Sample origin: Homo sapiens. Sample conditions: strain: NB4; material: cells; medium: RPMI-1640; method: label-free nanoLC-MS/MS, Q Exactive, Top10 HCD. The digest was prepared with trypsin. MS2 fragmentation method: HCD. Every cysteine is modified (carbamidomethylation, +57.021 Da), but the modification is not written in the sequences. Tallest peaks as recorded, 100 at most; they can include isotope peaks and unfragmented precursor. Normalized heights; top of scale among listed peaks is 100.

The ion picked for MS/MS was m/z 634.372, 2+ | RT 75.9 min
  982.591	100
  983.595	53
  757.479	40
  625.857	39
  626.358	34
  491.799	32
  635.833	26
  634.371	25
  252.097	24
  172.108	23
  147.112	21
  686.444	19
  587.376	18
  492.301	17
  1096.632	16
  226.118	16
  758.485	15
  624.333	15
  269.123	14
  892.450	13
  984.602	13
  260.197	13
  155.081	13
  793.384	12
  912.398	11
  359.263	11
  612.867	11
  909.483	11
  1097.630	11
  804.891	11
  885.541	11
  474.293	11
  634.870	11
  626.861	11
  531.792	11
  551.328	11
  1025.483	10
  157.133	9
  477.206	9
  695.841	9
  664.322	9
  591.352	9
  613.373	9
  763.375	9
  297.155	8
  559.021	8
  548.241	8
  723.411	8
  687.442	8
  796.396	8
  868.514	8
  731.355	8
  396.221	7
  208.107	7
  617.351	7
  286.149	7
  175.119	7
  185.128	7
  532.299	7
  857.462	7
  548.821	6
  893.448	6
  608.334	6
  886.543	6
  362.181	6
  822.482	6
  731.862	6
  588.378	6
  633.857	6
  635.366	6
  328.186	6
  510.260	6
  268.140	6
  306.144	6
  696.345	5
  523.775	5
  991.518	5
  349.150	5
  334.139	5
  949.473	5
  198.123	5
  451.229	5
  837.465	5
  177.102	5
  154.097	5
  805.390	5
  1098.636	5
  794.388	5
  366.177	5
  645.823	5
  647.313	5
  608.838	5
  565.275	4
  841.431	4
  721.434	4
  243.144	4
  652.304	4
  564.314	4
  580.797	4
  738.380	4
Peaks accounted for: y1 +K = 147.112, y2 +L = 260.197, y3 +V = 359.263, y4 +D = 474.293, y5 +L = 587.376, y6 +V = 686.444, y7 +A = 757.479, y8 +Q = 885.541, y9 +P = 982.591, y9(2+) = 491.799, y10 +N = 1096.632, y10(2+) = 548.821, b1 +[Carbamyl]-K = 172.108, b2 +N = 286.149, b8 = 909.483, y8-NH3 = 868.514, b2-H2O = 268.140, b2-NH3 = 269.123, b3-NH3 = 366.177, b5-NH3 = 565.275, b8-NH3 = 892.450, b9-NH3 = 991.518, p-NH3(2+) = 625.857, p(2+) = 634.371, PQ-CO internal = 198.123, PQ internal = 226.118, PQA internal = 297.155, VLD internal = 328.186, PQAV internal = 396.221, PQAVLD internal = 624.333, y9(2+) M+1 = 492.301, y5 M+1 = 588.378, p-NH3(2+) M+1 = 626.358, p-NH3(2+) M+2 = 626.861, p(2+) M+1 = 634.870, p(2+) M+2 = 635.366, y6 M+1 = 687.442, y7 M+1 = 758.485, y8 M+1 = 886.543, b8-NH3 M+1 = 893.448, y9 M+1 = 983.595, y9 M+2 = 984.602, y10 M+1 = 1097.630, y10 M+2 = 1098.636
Leading candidate: [Carbamyl]-KNPQAVLDVLK
Assignment confidence: 99%
Other contenders: none
Theoretical neutral mass: 1266.7296 Da | Explained intensity: 63% | Bonds covered: 10 of 10 | Stretches of unproven order: none